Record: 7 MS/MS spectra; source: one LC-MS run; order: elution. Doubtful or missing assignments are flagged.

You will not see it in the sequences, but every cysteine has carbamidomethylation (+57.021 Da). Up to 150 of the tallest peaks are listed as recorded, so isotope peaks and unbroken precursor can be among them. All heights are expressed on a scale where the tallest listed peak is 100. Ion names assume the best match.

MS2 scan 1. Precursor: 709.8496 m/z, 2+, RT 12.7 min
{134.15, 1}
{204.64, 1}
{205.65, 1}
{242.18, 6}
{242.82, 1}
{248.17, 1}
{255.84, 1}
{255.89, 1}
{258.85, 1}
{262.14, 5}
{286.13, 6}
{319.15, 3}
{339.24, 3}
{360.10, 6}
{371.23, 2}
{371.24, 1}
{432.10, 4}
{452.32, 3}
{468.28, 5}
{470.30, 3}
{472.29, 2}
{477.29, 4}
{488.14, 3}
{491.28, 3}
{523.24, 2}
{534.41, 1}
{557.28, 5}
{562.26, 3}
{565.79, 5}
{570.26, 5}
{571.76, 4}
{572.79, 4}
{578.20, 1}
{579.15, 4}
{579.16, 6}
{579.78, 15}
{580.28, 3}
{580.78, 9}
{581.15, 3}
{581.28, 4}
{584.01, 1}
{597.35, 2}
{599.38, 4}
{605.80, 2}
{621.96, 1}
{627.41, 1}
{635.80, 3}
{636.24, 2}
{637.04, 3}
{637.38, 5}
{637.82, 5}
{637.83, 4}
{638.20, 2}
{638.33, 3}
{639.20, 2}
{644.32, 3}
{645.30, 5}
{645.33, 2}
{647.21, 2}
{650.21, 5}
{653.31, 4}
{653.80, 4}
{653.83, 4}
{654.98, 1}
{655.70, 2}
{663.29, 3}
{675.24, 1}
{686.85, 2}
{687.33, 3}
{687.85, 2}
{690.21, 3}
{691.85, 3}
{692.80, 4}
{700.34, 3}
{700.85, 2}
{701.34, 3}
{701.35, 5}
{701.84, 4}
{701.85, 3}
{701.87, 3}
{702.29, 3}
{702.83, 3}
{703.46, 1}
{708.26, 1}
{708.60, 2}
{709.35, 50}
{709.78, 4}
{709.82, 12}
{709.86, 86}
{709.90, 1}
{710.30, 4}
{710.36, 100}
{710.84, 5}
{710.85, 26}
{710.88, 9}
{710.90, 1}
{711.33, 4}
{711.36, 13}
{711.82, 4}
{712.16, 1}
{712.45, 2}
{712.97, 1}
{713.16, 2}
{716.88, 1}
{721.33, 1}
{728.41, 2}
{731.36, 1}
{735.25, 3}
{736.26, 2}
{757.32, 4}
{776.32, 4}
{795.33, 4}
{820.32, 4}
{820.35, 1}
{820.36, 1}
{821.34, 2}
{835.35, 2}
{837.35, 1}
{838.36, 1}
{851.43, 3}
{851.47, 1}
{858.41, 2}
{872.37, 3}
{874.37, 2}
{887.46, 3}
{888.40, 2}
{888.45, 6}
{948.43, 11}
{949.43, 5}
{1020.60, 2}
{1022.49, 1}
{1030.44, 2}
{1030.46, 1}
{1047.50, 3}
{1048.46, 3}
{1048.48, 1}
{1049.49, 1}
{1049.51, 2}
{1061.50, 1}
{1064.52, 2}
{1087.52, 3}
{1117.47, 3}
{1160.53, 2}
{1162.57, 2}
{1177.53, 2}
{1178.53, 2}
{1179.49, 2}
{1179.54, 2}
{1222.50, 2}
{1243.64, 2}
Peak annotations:
| m/z | ion |
|---|---|
| 599.38 | y5 |
| 728.41 | y6 +E |
| 888.45 | y7 +C |
| 1048.48 | y8 +C |
| 1177.53 | y9 +E |
| 653.31 | y10^2 +K |
| 242.18 | b2 +LK |
| 371.23 | b3 +E |
| 820.32 | b6 +CCE |
| 948.43 | b7 +K |
| 523.24 | b8^2 +P |
| 579.78 | b9^2 +L |
| 1030.46 | y8-H2O |
| 644.32 | y10-H2O^2 |
| 701.34 | precursor-NH3^2 |
| 709.86 | precursor^2 |
| 580.28 | b9^2 M+1 |
| 701.84 | precursor-NH3^2 M+1 |
| 710.36 | precursor^2 M+1 |
| 710.85 | precursor^2 M+2 |
| 1049.49 | y8 M+1 |
| 1178.53 | y9 M+1 |
| 1179.54 | y9 M+2 |
What it could be:
* LKECCEKPLLE (0.99)
PTMs: only the fixed ones
Specificity: one end was not made by the enzyme

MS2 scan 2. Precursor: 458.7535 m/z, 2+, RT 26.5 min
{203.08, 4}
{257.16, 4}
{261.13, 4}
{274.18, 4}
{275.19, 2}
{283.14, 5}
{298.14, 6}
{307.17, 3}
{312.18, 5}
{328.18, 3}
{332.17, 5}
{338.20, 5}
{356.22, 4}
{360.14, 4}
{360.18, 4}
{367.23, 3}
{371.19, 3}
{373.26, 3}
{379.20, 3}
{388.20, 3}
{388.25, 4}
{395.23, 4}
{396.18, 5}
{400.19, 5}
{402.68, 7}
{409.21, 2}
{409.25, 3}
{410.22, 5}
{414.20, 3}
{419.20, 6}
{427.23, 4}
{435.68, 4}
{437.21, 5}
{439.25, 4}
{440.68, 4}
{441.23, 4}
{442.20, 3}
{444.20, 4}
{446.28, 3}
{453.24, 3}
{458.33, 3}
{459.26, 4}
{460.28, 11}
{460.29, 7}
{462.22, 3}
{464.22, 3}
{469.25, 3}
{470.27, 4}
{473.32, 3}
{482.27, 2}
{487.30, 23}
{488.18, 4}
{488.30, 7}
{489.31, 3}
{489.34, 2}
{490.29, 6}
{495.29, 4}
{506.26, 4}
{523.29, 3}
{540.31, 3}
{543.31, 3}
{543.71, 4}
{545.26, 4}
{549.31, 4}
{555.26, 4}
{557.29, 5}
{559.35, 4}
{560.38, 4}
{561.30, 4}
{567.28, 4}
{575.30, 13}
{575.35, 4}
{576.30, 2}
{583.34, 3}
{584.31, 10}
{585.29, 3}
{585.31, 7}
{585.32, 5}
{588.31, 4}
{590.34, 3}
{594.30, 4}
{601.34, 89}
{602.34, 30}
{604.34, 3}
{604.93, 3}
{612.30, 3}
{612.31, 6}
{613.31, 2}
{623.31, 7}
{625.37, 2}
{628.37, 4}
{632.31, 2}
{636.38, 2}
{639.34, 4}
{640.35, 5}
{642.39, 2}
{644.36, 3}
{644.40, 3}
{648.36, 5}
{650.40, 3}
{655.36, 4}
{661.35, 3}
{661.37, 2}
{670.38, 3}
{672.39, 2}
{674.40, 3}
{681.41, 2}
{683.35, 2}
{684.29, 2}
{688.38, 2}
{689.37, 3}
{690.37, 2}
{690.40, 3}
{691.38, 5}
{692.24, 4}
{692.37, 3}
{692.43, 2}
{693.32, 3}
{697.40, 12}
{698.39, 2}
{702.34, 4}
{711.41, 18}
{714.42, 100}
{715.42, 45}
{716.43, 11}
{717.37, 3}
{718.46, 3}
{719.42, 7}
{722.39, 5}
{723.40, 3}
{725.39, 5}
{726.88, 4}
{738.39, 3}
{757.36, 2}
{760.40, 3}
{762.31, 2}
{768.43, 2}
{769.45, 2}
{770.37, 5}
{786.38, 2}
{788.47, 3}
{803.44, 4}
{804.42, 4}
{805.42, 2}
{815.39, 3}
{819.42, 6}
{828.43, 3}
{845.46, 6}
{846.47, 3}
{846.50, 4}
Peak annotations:
| m/z | ion |
|---|---|
| 274.18 | y2 +VR |
| 373.26 | y3 +V |
| 487.30 | y4 +N |
| 601.34 | y5 +N |
| 714.42 | y6 +L |
| 845.46 | y7 +M |
| 203.08 | b2 +AM |
| 257.16 | y2-NH3 |
| 470.27 | y4-NH3 |
| 584.31 | y5-NH3 |
| 697.40 | y6-NH3 |
| 828.43 | y7-NH3 |
| 427.23 | internal NNVV |
| 488.30 | y4 M+1 |
| 602.34 | y5 M+1 |
| 715.42 | y6 M+1 |
| 716.43 | y6 M+2 |
| 846.47 | y7 M+1 |
What it could be:
* AMLNNVVR (0.99)
PTMs: none

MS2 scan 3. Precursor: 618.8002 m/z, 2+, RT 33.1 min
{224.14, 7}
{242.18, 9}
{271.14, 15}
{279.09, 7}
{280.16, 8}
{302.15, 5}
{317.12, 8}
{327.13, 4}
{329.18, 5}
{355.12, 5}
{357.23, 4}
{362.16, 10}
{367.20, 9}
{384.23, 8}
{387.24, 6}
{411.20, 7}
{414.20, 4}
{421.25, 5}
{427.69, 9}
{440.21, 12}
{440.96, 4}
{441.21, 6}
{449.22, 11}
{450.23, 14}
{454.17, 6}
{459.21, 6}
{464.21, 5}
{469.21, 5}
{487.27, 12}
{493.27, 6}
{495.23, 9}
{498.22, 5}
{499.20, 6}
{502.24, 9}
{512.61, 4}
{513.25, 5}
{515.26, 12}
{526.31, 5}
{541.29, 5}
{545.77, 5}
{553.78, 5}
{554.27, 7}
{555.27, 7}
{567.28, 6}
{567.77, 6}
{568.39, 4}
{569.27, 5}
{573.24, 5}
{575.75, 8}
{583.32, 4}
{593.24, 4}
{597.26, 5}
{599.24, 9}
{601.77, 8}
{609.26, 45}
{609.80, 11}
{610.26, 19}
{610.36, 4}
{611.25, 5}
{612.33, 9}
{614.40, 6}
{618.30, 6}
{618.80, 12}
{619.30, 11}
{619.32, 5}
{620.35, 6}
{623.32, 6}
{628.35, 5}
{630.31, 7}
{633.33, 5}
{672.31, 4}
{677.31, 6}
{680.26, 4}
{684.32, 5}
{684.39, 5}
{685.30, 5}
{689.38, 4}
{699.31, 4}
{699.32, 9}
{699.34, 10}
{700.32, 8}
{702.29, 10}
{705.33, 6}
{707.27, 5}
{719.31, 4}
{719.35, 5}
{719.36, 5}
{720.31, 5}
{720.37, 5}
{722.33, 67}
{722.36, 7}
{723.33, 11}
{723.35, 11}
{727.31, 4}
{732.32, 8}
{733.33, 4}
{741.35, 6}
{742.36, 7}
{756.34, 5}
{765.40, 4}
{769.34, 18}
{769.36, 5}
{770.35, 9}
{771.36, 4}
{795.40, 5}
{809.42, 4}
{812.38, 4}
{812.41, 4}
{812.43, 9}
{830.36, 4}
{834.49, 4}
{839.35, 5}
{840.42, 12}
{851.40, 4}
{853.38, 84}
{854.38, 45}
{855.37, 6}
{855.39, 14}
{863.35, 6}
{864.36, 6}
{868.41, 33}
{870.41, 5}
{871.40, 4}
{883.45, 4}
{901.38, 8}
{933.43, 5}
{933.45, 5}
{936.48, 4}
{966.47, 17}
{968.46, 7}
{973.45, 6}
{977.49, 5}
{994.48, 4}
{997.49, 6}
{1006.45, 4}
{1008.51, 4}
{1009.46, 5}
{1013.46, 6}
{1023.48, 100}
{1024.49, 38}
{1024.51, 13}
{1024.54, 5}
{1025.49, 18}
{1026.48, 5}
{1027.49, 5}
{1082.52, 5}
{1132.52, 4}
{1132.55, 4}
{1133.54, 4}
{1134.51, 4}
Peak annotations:
| m/z | ion |
|---|---|
| 449.22 | y4 |
| 609.26 | y5 +C |
| 722.33 | y6 +I |
| 853.38 | y7 +M |
| 966.47 | y8 +L |
| 1023.48 | y9 +G |
| 271.14 | b3 +NVG |
| 384.23 | b4 +L |
| 515.26 | b5 +M |
| 628.35 | b6 +I |
| 367.20 | b4-NH3 |
| 487.27 | a5 |
| 609.80 | precursor-H2O^2 |
| 618.80 | precursor^2 |
| 355.12 | internal CGH |
| 610.26 | y5 M+1 |
| 619.30 | precursor^2 M+1 |
| 854.38 | y7 M+1 |
| 1024.49 | y9 M+1 |
| 1025.49 | y9 M+2 |
| 1026.48 | y9 M+3 |
What it could be:
* NVGLMICGHVH (0.99)
PTMs: only the fixed ones
Specificity: one end was not made by the enzyme

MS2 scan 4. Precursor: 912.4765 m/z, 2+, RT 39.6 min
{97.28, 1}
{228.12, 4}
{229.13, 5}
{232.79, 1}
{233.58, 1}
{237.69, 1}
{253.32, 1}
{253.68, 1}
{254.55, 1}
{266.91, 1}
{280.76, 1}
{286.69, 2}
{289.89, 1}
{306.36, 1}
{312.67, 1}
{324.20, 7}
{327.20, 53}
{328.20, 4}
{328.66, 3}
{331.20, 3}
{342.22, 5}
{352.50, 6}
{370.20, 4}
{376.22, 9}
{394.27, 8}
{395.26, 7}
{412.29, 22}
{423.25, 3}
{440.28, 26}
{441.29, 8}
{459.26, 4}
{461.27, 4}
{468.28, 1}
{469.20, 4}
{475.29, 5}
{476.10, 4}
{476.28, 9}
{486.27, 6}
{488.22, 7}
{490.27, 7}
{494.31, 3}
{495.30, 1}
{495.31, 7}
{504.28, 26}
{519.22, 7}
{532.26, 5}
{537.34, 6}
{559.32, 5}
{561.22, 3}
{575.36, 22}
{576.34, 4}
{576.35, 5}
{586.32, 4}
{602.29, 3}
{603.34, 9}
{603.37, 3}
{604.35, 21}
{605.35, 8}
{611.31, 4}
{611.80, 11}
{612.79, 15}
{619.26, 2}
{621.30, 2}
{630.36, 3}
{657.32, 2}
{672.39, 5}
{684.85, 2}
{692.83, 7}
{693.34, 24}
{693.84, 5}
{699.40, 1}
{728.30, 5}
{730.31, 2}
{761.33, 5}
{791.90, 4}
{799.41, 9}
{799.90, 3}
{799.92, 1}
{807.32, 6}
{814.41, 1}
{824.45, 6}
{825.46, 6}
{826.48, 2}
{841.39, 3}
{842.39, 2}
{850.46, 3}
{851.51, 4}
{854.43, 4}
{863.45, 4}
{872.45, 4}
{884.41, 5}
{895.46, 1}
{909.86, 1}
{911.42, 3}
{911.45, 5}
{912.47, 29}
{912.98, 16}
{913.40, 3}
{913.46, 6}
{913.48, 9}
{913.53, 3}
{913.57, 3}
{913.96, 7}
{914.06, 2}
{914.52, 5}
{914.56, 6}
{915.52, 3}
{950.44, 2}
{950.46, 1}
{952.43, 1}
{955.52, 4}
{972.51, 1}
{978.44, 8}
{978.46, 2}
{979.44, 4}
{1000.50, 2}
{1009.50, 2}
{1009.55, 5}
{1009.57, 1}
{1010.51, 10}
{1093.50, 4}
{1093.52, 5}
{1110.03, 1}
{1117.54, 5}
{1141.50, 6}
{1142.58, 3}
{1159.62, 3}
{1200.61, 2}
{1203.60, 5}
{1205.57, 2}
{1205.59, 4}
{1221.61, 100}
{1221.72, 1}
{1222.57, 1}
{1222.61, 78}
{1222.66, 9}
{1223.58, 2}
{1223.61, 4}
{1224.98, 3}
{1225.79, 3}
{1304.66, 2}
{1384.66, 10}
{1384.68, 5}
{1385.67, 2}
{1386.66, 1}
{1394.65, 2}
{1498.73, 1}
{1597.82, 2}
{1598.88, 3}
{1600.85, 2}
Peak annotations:
| m/z | ion |
|---|---|
| 494.31 | y4 |
| 824.45 | y7 +AQM |
| 1009.50 | y9 +GQ |
| 1221.61 | y11 +PD |
| 611.31 | y11^2 |
| 1384.66 | y12 +Y |
| 692.83 | y12^2 |
| 327.20 | b3 +VQV |
| 440.28 | b4 +L |
| 603.34 | b5 +Y |
| 872.45 | b8 +PDG |
| 1000.50 | b9 +Q |
| 1203.60 | y11-H2O |
| 602.29 | y11-H2O^2 |
| 423.25 | b4-NH3 |
| 586.32 | b5-NH3 |
| 854.43 | b8-H2O |
| 412.29 | a4 |
| 972.51 | a9 |
| 912.47 | precursor^2 |
| 376.22 | internal VLY |
| 504.28 | internal QVLY |
| 328.20 | b3 M+1 |
| 441.29 | b4 M+1 |
| 825.46 | y7 M+1 |
| 912.98 | precursor^2 M+1 |
| 913.48 | precursor^2 M+2 |
| 1222.61 | y11 M+1 |
| 1223.61 | y11 M+2 |
| 1385.67 | y12 M+1 |
| 1386.66 | y12 M+2 |
What it could be:
* VQVLYPDGQAQMIHPK (0.40)

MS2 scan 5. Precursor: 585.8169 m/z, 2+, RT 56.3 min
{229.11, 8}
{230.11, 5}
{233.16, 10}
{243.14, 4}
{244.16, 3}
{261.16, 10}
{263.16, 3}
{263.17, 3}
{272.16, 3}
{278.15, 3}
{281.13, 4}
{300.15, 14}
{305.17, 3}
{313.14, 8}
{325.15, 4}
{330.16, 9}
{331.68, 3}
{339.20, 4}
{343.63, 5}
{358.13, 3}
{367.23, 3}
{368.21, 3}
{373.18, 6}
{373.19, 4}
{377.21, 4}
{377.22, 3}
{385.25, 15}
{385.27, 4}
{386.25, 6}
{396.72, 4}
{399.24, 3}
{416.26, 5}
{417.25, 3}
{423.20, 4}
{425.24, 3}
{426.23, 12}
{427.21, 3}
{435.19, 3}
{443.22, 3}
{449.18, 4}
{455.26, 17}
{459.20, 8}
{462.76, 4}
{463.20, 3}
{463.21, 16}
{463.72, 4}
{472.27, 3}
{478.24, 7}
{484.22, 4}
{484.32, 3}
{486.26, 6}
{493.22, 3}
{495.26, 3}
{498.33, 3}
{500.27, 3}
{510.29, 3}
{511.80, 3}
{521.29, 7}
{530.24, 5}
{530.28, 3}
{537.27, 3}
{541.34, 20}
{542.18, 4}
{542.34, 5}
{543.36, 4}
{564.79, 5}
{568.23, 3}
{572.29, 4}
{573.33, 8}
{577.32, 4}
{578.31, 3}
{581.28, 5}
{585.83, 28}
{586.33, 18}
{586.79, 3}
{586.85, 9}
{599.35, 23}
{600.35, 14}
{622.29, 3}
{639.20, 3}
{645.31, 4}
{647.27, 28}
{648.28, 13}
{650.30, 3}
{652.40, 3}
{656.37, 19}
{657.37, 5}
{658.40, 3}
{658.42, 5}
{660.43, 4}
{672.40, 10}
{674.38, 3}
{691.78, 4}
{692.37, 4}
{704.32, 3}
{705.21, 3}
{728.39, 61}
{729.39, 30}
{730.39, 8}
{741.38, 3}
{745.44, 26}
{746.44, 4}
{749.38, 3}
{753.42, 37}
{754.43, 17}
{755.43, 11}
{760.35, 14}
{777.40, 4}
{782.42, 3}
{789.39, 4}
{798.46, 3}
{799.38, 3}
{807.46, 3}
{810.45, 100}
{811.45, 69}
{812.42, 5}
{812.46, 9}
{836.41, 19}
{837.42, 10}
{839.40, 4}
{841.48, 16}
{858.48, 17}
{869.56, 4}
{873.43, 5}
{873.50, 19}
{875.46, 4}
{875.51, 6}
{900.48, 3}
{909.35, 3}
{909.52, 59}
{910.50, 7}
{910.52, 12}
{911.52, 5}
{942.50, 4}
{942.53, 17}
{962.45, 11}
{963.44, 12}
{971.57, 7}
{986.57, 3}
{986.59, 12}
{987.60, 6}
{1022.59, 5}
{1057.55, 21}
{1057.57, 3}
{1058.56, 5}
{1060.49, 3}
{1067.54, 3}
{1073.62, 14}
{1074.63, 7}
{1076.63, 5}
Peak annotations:
| m/z | ion |
|---|---|
| 373.18 | y3 +T(-18.01)DR |
| 486.26 | y4 +I |
| 599.35 | y5 +I |
| 728.39 | y6 +E |
| 841.48 | y7 +I |
| 942.53 | y8 +T |
| 1057.55 | y9 +D |
| 229.11 | b2 +ID |
| 330.16 | b3 +T |
| 572.29 | b5 +IE |
| 798.46 | b7 +II |
| 462.76 | y8-H2O^2 |
| 425.24 | b4-H2O |
| 577.32 | precursor-NH3^2 |
| 600.35 | y5 M+1 |
| 729.39 | y6 M+1 |
| 730.39 | y6 M+2 |
| 1058.56 | y9 M+1 |
What it could be:
* IDTIEIIT(-18.01)DR (0.50)
* IDTIEIITD(-18.01)R (0.40)
The site of the modification is ambiguous.

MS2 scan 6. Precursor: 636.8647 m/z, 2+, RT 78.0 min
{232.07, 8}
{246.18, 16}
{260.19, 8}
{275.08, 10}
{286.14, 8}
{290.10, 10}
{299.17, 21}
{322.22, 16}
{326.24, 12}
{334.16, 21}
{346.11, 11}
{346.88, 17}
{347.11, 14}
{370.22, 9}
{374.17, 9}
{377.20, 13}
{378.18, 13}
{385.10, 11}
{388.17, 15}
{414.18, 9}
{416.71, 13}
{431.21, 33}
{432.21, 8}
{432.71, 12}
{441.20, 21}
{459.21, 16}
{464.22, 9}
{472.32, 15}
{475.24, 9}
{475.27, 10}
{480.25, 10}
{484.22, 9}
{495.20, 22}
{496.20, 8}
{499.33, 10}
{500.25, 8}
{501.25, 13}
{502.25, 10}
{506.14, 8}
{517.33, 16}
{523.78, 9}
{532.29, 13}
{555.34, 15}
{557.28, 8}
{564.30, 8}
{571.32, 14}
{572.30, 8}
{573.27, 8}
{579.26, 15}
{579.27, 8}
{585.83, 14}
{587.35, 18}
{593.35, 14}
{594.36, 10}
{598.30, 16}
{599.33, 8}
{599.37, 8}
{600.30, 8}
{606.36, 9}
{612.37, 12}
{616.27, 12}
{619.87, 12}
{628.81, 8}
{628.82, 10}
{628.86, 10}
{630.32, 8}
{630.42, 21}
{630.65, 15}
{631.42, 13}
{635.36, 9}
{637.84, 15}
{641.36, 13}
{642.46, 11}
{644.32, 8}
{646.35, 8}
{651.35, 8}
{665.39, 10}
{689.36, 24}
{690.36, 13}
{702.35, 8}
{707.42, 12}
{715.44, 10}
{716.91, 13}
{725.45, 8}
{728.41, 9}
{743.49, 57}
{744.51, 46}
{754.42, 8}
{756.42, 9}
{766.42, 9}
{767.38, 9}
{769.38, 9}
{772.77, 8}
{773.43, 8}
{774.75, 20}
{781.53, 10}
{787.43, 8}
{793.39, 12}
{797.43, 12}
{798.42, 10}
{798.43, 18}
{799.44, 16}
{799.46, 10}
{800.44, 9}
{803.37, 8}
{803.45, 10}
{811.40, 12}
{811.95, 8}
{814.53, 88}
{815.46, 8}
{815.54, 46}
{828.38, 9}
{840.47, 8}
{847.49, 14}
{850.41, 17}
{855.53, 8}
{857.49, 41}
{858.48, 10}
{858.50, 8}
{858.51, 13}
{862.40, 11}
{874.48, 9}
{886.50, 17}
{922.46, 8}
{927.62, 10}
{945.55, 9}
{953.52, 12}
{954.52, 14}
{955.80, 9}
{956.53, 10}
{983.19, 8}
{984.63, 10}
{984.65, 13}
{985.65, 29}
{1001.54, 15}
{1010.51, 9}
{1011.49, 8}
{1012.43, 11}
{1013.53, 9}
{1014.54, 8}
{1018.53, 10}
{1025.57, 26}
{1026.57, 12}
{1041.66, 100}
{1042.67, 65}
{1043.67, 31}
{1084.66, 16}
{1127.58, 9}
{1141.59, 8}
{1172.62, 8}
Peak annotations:
| m/z | ion |
|---|---|
| 260.19 | y2 +LK |
| 517.33 | y5 +LSG |
| 630.42 | y6 +I |
| 743.49 | y7 +L |
| 814.53 | y8 +A |
| 927.62 | y9 +I |
| 984.65 | y10 +G |
| 1041.66 | y11 +G |
| 232.07 | b2 +AC |
| 346.11 | b4 +GG |
| 459.21 | b5 +I |
| 956.53 | b10 |
| 1013.53 | b11 +G |
| 499.33 | y5-H2O |
| 431.21 | a5 |
| 275.08 | internal CGG |
| 432.21 | a5 M+1 |
| 631.42 | y6 M+1 |
| 815.54 | y8 M+1 |
| 1014.54 | b11 M+1 |
| 1042.67 | y11 M+1 |
| 1043.67 | y11 M+2 |
What it could be:
* ACGGIALILSGLK (0.99)
PTMs: only the fixed ones
Specificity: one end was not made by the enzyme

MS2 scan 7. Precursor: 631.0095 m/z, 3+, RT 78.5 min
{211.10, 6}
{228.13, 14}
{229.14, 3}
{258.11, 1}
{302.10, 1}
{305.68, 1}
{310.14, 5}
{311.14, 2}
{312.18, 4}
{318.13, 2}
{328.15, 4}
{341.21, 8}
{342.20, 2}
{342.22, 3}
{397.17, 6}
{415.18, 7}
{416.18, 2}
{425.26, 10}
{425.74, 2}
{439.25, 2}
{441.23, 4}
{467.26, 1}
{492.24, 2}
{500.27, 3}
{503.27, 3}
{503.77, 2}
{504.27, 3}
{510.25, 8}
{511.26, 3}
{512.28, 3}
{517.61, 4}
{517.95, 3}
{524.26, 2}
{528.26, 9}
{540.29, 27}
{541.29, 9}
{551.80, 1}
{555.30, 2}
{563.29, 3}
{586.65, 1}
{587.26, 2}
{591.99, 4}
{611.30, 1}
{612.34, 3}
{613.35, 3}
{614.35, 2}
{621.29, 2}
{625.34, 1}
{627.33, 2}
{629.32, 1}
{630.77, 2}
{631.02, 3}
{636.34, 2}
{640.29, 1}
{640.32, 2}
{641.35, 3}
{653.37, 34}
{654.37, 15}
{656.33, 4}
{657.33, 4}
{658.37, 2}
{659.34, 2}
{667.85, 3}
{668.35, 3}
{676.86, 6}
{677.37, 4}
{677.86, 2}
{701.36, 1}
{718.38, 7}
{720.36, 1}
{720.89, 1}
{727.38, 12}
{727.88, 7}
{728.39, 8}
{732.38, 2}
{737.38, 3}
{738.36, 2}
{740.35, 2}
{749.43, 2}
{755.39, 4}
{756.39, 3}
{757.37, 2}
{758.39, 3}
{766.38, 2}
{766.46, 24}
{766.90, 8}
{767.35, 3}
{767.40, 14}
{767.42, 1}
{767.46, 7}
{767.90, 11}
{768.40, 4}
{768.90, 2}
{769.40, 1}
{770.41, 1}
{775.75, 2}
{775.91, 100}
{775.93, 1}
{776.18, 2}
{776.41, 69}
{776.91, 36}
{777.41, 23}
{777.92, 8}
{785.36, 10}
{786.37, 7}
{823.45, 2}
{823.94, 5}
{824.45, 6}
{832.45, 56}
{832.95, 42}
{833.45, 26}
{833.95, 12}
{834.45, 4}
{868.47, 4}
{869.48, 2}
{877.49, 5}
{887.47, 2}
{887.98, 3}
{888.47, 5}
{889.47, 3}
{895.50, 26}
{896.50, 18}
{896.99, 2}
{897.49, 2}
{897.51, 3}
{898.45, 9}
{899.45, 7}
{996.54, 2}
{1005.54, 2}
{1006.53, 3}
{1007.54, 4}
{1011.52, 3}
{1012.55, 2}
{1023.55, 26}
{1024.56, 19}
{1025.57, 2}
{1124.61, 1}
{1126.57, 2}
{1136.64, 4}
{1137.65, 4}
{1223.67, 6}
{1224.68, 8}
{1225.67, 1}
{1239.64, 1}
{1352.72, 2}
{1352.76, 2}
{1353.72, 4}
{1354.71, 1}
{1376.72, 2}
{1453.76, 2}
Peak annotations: -
What it could be: unidentified

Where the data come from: The sample analysed here came from Homo sapiens. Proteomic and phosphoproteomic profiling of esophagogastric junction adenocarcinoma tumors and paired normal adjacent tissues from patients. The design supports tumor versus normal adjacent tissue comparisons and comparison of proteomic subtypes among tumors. Experimental condition: material: esophagogastric junction tissue. Proteins were subjected to digestion with trypsin. The mass spectrometer used for acquisition was autoflex.